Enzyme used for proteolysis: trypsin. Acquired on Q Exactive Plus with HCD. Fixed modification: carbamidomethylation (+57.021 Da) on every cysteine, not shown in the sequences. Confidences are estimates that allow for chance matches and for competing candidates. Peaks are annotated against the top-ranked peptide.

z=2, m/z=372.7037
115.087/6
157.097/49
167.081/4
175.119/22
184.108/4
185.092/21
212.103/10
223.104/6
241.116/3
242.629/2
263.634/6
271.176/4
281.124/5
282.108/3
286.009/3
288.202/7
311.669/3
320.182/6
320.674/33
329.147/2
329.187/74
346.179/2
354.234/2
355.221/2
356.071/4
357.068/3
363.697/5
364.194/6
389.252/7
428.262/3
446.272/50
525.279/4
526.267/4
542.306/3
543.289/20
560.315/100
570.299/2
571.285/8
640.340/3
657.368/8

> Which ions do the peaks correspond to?
175.119 (y1+ +R) | 288.202 (y2+ +I) | 389.252 (y3+ +T) | 446.272 (y4+ +G) | 560.315 (y5+ +N) | 657.368 (y6+ +P) | 329.187 (y6++) | 185.092 (b2+ +SP) | 271.176 (y2-NH3+) | 428.262 (y4-H2O+) | 542.306 (y5-H2O+) | 543.289 (y5-NH3+) | 640.340 (y6-NH3+) | 320.182 (y6-H2O++) | 320.674 (y6-NH3++) | 167.081 (b2-H2O+) | 281.124 (b3-H2O+) | 282.108 (b3-NH3+) | 157.097 (a2+) | 363.697 (prec-H2O++) | 364.194 (prec-NH3++) | 184.108 (internal PN-CO) | 212.103 (internal PN)

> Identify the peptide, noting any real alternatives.
SPNGTIR
Confidence: 0.99

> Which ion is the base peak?
mz=560.315; ion=y5+; description=the last 5 residues (NGTIR), charge 1+